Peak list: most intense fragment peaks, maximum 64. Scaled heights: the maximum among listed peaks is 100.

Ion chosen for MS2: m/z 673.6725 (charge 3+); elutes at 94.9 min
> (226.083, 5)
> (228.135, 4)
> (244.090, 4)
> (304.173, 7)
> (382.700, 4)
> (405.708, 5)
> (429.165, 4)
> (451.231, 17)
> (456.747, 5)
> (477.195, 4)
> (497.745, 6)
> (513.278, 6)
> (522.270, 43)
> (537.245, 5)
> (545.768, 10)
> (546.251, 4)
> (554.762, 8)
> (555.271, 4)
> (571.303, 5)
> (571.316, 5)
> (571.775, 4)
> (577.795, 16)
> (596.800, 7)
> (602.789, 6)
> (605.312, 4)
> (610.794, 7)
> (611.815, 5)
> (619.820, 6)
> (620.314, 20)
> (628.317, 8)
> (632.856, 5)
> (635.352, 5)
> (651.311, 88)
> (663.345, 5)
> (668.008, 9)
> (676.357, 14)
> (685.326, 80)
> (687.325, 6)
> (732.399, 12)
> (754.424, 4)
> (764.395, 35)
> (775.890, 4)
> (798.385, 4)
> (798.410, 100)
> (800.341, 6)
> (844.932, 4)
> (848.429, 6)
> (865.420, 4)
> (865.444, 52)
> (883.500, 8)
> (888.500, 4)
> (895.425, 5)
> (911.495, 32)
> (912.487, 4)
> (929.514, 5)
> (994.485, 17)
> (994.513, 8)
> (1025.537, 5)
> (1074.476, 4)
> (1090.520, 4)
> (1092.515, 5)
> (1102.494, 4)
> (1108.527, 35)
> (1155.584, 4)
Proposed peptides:
1. RENLGDLINETLEAFER (50%)
2. RENIGDLINETLEAFER (50%)
The I/L forms fit the peaks equally well.
Annotation (best match):
b7	798.410
y5	651.311
b6	685.326
y7	865.444
y4	522.270
y6	764.395
y9	1108.527
b8	911.495
y3	451.231
y8	994.485
b10^2+	577.795
a8	883.500
b11^2+	628.317
y9^2+	554.762
y8^2+	497.745
b4	513.278
b9	1025.537
y6^2+	382.700
int(EAFE)	477.195
y9-NH3^2+	546.251
y9-H2O	1090.520
int(NL)	228.135
b14-H2O^2+	775.890

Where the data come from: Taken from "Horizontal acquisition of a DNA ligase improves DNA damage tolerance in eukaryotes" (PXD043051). Sample from Adineta vaga. Sample details: material: whole animal soluble protein extract. Digested with trypsin. Spectra were acquired on timsTOF Pro.